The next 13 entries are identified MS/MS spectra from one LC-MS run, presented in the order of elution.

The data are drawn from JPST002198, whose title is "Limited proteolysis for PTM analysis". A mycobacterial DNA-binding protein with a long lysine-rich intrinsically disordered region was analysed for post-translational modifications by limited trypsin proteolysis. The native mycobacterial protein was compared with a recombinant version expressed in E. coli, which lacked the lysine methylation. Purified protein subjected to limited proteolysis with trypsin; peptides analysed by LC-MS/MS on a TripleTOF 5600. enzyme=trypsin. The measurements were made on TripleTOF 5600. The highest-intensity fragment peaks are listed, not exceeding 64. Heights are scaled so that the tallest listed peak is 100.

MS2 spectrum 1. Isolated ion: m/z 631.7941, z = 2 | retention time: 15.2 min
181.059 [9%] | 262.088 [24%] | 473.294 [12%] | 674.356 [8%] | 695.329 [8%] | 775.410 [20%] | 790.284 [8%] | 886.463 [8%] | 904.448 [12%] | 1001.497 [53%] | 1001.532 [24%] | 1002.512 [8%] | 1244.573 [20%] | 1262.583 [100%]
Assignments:
* 262.088 = b2+
* 674.356 = y6+
* 775.410 = y7+
* 904.448 = y8+
* 1001.497 = y9+
* 1262.583 = parent+
Suggested sequence: M[Oxidation]NPETNSIANR (good, 90%)
Modified residues: oxidation on M1
Intensity explained: 69%

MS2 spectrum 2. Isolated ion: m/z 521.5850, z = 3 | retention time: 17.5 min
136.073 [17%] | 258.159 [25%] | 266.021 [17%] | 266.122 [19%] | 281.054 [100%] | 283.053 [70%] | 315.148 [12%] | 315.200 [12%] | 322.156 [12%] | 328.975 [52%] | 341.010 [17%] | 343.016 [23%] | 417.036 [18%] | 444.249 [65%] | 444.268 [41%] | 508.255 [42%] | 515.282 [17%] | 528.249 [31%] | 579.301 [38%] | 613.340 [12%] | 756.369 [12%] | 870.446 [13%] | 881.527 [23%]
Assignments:
* 136.073 = imm. Y
* 322.156 = y2+
* 508.255 = y4+
* 528.249 = b4+
* 579.301 = y5+
* 756.369 = b6+
Suggested sequence: YVHQLDNNASVM[Oxidation]R (good, 90%)
Modified residues: oxidation on M12
Intensity explained: 22%

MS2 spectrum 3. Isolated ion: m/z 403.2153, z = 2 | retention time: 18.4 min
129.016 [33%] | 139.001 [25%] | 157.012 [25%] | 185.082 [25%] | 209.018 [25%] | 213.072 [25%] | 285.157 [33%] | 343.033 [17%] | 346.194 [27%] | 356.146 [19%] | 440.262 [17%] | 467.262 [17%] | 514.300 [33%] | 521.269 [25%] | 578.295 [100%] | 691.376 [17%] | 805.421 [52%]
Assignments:
* 285.157 = b4+
* 346.194 = y6++
* 514.300 = y5-CH4SO+
* 521.269 = y4+
* 578.295 = y5+
* 691.376 = y6+
* 805.421 = parent+
Suggested sequence: GGLGNLM[Oxidation]K (good, 90%)
Modified residues: oxidation on M7
Intensity explained: 56%

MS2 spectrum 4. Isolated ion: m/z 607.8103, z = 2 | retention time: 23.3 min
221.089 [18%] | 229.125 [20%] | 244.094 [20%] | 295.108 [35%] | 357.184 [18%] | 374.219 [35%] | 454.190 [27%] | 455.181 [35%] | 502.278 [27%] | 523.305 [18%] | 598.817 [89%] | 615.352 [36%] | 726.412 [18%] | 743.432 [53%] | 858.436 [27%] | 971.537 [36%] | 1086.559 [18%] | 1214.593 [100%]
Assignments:
* 244.094 = b2+
* 357.184 = b3+
* 374.219 = y4+
* 454.190 = b4-H2O+
* 455.181 = b4-NH3+
* 502.278 = y5+
* 598.817 = parent-H2O++
* 615.352 = y6+
* 743.432 = y7+
* 858.436 = y8+
* 971.537 = y9+
* 1086.559 = y10+
Suggested sequence: QDLDQLQAGAR (firm, 99%)
Modified residues: none
Intensity explained: 67%

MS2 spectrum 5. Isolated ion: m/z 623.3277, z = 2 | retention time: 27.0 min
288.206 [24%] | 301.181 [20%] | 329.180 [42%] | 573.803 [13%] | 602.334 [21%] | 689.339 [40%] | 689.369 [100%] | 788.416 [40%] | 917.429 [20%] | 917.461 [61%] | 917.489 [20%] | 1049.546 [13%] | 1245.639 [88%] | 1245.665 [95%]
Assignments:
* 288.206 = y2+
* 329.180 = b4+
* 602.334 = y5+
* 689.369 = y6+
* 788.416 = y7+
* 917.461 = y8+
* 1245.639 = parent+
Suggested sequence: ASGLEVSENAIR (good, 90%)
Modified residues: none
Intensity explained: 63%

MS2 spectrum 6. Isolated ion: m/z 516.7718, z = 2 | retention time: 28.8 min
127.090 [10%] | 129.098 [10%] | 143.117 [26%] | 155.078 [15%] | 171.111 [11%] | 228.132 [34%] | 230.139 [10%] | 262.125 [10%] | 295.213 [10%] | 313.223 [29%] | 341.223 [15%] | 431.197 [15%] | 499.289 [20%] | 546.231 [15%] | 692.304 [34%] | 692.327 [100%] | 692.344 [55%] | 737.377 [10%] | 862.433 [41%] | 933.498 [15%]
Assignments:
* 143.117 = a2+
* 171.111 = b2+
* 228.132 = b3+
* 313.223 = a4+
* 341.223 = b4+
* 431.197 = int(PGEF)
* 692.327 = y6+
* 862.433 = y8+
Suggested sequence: VAGIPGEFDK (good, 90%)
Modified residues: none
Intensity explained: 56%

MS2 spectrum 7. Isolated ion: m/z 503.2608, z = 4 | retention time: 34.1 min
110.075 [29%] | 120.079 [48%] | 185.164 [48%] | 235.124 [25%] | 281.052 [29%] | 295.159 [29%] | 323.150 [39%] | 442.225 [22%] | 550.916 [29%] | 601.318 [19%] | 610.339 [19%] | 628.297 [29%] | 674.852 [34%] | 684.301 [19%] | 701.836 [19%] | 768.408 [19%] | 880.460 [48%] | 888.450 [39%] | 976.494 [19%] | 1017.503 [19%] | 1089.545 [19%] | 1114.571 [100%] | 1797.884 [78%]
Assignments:
* 110.075 = imm. H
* 120.079 = imm. F
* 185.164 = a2+
* 323.150 = int(AHN)
* 601.318 = b11++
* 880.460 = y8+
* 976.494 = b9-NH3+
* 1114.571 = y10+
* 1797.884 = y16+
Suggested sequence: VIFDVAHNPHAAEYLTGR (good, 90%)
Modified residues: none
Intensity explained: 55%

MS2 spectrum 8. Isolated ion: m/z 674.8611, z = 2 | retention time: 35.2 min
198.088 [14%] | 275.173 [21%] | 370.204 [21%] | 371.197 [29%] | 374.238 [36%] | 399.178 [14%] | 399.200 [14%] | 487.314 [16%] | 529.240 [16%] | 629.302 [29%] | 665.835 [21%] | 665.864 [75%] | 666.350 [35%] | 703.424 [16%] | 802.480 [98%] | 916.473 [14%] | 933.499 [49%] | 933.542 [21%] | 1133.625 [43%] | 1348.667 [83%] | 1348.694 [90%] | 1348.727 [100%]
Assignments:
* 198.088 = b2-H2O+
* 275.173 = y2+
* 374.238 = y3+
* 487.314 = y4+
* 529.240 = b5-H2O+
* 629.302 = b6-NH3+
* 665.864 = parent-H2O++
* 666.350 = parent-NH3++
* 802.480 = y7+
* 916.473 = y8-NH3+
* 933.499 = y8+
* 1133.625 = y10+
Suggested sequence: QSSLMVESLVQK (firm, 99%)
Modified residues: none
Intensity explained: 52%

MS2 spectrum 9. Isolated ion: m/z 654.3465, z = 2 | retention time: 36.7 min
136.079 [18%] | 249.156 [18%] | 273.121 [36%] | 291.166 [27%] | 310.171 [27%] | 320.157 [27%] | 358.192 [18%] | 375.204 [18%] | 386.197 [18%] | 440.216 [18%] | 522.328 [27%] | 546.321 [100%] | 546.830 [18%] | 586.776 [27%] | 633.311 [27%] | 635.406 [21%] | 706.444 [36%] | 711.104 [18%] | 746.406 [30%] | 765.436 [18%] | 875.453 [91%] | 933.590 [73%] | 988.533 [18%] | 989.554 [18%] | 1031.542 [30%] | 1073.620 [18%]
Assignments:
* 291.166 = y3+
* 320.157 = b3+
* 633.311 = y6+
* 746.406 = y7+
* 875.453 = y8+
* 988.533 = y9+
Suggested sequence: VGYIELDLNSGK (good, 90%)
Modified residues: none
Intensity explained: 28%

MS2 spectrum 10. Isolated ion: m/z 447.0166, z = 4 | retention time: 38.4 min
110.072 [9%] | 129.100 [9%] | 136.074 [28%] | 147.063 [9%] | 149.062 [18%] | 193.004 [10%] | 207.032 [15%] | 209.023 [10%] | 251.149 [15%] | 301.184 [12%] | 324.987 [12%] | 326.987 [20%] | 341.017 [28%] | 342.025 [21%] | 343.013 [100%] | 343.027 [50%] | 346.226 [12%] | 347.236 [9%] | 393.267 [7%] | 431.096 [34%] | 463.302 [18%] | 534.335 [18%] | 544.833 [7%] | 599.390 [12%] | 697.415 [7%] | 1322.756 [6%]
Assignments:
* 110.072 = imm. H
* 136.074 = imm. Y
* 251.149 = b2+
* 301.184 = y3+
* 346.226 = b3-H2O+
* 463.302 = b4+
* 534.335 = b5+
* 544.833 = y10++
* 599.390 = y6+
* 697.415 = b6+
* 1322.756 = y12+
Suggested sequence: HLLVAYYNLVGIKPGK (good, 90%)
Modified residues: none
Intensity explained: 29%

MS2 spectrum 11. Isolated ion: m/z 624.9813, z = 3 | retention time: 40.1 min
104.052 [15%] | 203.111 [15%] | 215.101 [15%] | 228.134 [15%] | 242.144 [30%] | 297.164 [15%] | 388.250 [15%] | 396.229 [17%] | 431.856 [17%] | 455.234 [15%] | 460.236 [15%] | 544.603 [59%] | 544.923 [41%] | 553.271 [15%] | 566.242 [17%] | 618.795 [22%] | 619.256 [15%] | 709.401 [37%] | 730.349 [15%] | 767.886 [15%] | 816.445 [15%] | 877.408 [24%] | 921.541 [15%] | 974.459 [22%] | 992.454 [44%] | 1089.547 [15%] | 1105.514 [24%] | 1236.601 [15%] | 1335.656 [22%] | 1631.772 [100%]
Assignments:
* 104.052 = imm. M
* 228.134 = int(QV)
* 544.603 = y15+++
* 553.271 = y10++
* 618.795 = y11++
* 730.349 = y7+
* 767.886 = b15-H2O++
* 877.408 = y8+
* 992.454 = y9+
* 1105.514 = y10+
* 1335.656 = y12+
* 1631.772 = y15+
Suggested sequence: AGLPAQVMIDFSHANSSK (good, 90%)
Modified residues: none
Intensity explained: 52%

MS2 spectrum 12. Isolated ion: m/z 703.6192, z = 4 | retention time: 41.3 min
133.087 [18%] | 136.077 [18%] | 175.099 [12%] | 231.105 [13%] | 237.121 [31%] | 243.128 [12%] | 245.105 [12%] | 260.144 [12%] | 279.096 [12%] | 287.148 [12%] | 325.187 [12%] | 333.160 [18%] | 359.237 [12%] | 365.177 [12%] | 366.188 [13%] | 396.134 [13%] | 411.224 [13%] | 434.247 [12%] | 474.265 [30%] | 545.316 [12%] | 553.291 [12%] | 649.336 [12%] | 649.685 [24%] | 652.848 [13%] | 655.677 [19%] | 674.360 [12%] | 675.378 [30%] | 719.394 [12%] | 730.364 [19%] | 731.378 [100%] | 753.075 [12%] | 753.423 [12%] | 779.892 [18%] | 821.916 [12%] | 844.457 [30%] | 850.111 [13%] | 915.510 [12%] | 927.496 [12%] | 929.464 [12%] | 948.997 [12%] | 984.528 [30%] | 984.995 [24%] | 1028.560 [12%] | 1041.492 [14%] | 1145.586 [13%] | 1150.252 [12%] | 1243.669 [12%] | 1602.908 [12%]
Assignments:
* 136.077 = imm. Y
* 237.121 = a2+
* 325.187 = int(PLN)
* 359.237 = y3+
* 366.188 = y7++
* 474.265 = y4+
* 545.316 = y5+
* 674.360 = y6+
* 730.364 = b14++
* 731.378 = y7+
* 844.457 = y8+
* 915.510 = y9+
* 927.496 = y18++
* 948.997 = b18++
* 984.528 = b19++
* 1028.560 = y10+
* 1602.908 = y15+
Suggested sequence: YTGALLDHSGGHIHPLNLAIGEADAIR (good, 90%)
Modified residues: none
Intensity explained: 46%

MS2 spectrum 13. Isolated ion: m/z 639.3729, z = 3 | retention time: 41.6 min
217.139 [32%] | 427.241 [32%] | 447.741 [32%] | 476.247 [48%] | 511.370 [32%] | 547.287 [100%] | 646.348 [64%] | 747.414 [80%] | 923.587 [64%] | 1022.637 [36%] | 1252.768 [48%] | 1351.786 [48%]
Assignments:
* 447.741 = y9++
* 476.247 = y5+
* 511.370 = b5+
* 547.287 = y6+
* 646.348 = y7+
* 747.414 = y8+
* 923.587 = b9+
* 1022.637 = b10+
* 1252.768 = b12-H2O+
Suggested sequence: LGVLKPAPFVFTVAGTNGK (good, 90%)
Modified residues: none
Intensity explained: 82%